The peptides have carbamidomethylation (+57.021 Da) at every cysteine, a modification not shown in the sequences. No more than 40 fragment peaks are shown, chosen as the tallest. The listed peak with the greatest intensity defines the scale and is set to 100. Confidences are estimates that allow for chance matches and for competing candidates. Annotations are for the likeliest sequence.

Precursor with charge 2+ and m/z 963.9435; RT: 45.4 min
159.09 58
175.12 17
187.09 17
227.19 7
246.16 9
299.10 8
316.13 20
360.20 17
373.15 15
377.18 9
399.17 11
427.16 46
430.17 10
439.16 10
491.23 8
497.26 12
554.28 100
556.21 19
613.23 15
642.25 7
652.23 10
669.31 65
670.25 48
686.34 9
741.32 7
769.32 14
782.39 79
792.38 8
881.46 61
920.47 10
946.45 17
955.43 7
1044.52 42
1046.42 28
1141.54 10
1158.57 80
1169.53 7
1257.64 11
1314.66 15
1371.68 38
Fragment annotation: y1 +R = 175.12; y2 +A = 246.16; y3 +N = 360.20; y4 +H = 497.26; y5 +G = 554.28; y6 +D = 669.31; y7 +I = 782.39; y8 +V = 881.46; y9 +Y = 1044.52; y10 +N = 1158.57; y11 +V = 1257.64; y12 +G = 1314.66; y13 +G = 1371.68; y13(2+) = 686.34; b3 +(pyro)-QEW = 427.16; b4 +E = 556.21; b5 +G = 613.23; b6 +G = 670.25; b7 +V = 769.32; b9 +NY = 1046.42; y10-NH3 = 1141.54; b6-H2O = 652.23; a3 = 399.17; a6 = 642.25; a7 = 741.32; precursor-NH3(2+) = 955.43; internal-EW = 316.13; internal-WEG = 373.15; internal-VNY = 377.18; internal-WEGG = 430.17; imm W = 159.09
Peptide: (pyro)-QEWEGGVNYVIDGHNAR (near certain, 99%)
Calculated mass: 1925.8656 Da | Error: +3.5 ppm | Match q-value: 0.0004 | Protein: Short chain amide porin (NITINOP_2921, A0A0S4KUZ2) | Location: 382-398 | Precursor neutral mass: 1925.872 Da | Order not fixed by the main ion series: Q1-W3

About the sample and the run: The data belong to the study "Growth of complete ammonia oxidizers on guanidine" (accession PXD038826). Derived from Candidatus Nitrospira inopinata. Cells lysed in urea/thiourea, reduced with DTT, alkylated with iodoacetamide, trypsin digested, desalted on C18 ZipTips; nanoLC-MS on Q Exactive HF, Orbitrap MS 350-1550 m/z at 120,000 resolution. Digested with trypsin. Fragmentation: HCD; instrument: Q Exactive HF.